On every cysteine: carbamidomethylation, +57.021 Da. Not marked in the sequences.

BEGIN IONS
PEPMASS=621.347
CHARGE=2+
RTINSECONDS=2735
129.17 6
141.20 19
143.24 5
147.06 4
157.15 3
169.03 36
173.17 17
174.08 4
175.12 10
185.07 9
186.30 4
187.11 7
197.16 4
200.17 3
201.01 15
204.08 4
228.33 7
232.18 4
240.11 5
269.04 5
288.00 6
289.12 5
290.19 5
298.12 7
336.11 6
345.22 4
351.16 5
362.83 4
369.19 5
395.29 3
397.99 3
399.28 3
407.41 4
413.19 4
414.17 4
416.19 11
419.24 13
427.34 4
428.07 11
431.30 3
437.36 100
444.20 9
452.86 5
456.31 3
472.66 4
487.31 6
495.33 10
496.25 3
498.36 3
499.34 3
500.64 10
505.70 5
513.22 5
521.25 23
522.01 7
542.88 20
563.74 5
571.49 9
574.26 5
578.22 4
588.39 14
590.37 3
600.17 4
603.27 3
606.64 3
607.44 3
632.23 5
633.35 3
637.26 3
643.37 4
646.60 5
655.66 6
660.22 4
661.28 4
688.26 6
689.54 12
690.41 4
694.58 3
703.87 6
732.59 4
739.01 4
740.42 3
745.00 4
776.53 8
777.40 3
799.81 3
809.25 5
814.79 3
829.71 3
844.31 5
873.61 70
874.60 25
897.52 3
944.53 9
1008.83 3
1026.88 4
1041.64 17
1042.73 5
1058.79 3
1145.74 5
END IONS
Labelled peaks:
175.12	y1 +R
232.18	y2 +G
416.19	y4 +LA
487.31	y5 +A
588.39	y6 +T
689.54	y7 +T
776.53	y8 +S
873.61	y9 +P
437.36	y9++
944.53	y10 +A
1041.64	y11 +P
521.25	y11++
201.01	b2 +SL
298.12	b3 +P
369.19	b4 +A
157.15	y1-H2O
399.28	y4-NH3
571.49	y6-NH3
351.16	b4-H2O
173.17	a2
690.41	y7 isotope
777.40	y8 isotope
874.60	y9 isotope
1042.73	y11 isotope
Candidate: SLPAPSTTALAGR
Est. probability: 99%
Chemical formula: C53H92N16O18; Share of listed intensity explained: 48%; Bond coverage: 10 of 12; From protein: Transporter substrate-binding domain-containing protein (KEC54_17800, A0AAX3WAR9); Species: Methylorubrum extorquens; Residues the ladder does not order: S1-L2, L10-A11

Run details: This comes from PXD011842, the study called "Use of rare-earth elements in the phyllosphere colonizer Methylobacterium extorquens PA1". Sample from Methylorubrum extorquens PA1. Recorded for this sample: strain: PA1; material: bacterial cells. The digestion used trypsin. The spectra come from Orbitrap Fusion, and fragmentation was by HCD. Fragment m/z values are accurate only to about 0.5.